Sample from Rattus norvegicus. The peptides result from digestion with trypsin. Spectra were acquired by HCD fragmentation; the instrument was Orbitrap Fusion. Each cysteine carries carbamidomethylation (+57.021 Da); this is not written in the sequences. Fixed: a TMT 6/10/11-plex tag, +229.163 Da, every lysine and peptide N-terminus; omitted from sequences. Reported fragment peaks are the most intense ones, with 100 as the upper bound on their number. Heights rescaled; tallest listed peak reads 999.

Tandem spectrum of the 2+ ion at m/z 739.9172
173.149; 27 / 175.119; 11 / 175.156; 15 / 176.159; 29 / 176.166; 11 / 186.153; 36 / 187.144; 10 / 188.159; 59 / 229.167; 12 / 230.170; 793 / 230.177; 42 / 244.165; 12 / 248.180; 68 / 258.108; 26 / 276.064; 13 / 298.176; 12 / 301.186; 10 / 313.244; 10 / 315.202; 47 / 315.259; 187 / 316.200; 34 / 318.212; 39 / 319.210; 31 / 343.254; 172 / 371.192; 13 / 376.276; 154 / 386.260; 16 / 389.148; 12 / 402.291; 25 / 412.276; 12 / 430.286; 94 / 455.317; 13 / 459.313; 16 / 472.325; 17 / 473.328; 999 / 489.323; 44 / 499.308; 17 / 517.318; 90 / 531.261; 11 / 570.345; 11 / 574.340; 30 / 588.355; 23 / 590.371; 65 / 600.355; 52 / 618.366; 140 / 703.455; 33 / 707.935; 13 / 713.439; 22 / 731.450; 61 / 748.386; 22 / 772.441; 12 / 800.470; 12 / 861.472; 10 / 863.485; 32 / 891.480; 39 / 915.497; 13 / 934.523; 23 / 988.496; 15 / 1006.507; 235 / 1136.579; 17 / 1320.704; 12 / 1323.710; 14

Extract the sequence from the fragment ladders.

With a charge of 2+, the precursor at m/z 739.9172 amounts to 1477.820 Da as a neutral molecule.

From the C-terminus, the y series, with water plus one proton (19.018) as its origin:
y1 376.276: +357.258 = K(+229.16)
y2 473.328: +97.052 = P
y3 588.355: +115.027 = D
y4 748.386: +160.031 = C(+57.02)
y5 861.472: +113.086 = L/I
y ion 1136.579: +275.107 = a gap that may be F + Q, or M(+15.99) + Q (this step gives no order)
Difference between MH+ and the last y ion: 342.25 = L/I with the terminal +229.16

From a start of one proton (1.007), the b ions read from the N-terminal end:
b1 343.254: +342.247 = L/I with the terminal +229.16
b2 430.286: +87.032 = S
b3 517.318: +87.032 = S
b4 618.366: +101.048 = T
b5 731.450: +113.084 = L/I
b6 891.480: +160.030 = C(+57.02)
b7 1006.507: +115.027 = D
How far from the last b ion to MH+ minus water? 454.31 = a gap that may be K(+229.16) + P (this step gives no order)

Sequence matched: ISSTLCDPK (theoretical mass 1477.822 Da). Telling L from I takes more than these masses.

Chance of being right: 0.99
Identified fragments: 230.170: cleaved tag; 276.064: int CD; 315.259: a1; 343.254: b1; 376.276: y1; 389.148: int LCD; 402.291: a2; 412.276: b2-H2O; 430.286: b2; 455.317: y2-H2O; 473.328: y2; 489.323: a3; 499.308: b3-H2O; 517.318: b3; 570.345: y3-H2O; 588.355: y3; 590.371: a4; 600.355: b4-H2O; 618.366: b4; 703.455: a5; 713.439: b5-H2O; 731.450: b5; 748.386: y4; 861.472: y5; 863.485: a6; 891.480: b6; 988.496: b7-H2O; 1006.507: b7; 1136.579: y8